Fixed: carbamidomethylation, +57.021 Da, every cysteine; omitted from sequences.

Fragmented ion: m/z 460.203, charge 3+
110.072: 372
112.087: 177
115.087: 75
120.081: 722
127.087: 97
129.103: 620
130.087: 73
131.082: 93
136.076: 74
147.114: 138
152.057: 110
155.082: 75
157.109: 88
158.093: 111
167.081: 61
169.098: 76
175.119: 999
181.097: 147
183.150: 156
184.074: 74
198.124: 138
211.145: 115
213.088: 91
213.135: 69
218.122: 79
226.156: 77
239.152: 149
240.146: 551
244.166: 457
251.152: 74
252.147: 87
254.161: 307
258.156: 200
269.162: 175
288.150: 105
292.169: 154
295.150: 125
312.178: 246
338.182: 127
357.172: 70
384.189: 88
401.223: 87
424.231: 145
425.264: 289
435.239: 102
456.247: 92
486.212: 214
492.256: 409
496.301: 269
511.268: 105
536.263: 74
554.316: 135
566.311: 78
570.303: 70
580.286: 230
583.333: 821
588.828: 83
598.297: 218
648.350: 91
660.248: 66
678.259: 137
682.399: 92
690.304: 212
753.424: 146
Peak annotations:
| m/z | ion |
|---|---|
| 175.119 | y1 |
| 338.182 | y2 |
| 435.239 | y3 |
| 218.122 | y3++ |
| 492.256 | y4 |
| 648.350 | y6 |
| 288.150 | b2 |
| 157.109 | y1-H2O |
| 158.093 | y1-NH3 |
| 357.172 | b3-H3PO4 |
| 486.212 | b4-H3PO4 |
| 690.304 | b6-H3PO4 |
| 112.087 | imm(R-NH3) |
| 120.081 | imm(F) |
| 136.076 | imm(Y) |
What it could be: {"RMS[+79.9663]EFGVGPYR": "very high"}
Modified residues: phosphorylation on S3; Chemical formula: C57H88N17O19PS; Calculated mass: 1377.5901 Da; Backbone bonds with an ion: 6 of 10; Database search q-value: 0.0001; Source protein: PSP1 domain-containing protein (NCU01777, Q1K5Q2); Organism: Neurospora crassa; Neutral mass: 1377.587 Da; Residues the ladder does not order: R1-M2, S3-F5, G6-V7

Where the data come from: The sample originates from Neurospora crassa. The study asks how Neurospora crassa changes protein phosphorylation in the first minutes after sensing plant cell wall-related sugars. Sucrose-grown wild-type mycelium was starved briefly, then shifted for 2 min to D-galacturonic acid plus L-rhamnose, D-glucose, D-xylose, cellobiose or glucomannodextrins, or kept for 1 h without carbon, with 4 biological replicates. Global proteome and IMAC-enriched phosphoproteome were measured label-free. Experimental condition: strain: FGSC 2489; genotype: wild type; medium: Vogel's salts, pre-grown on 2% sucrose; treatment: D-xylose; dose: 2 mM; time: 2 minute; extract: IMAC phosphopeptide enrichment. The protease here was trypsin. Instrument of acquisition: Q Exactive.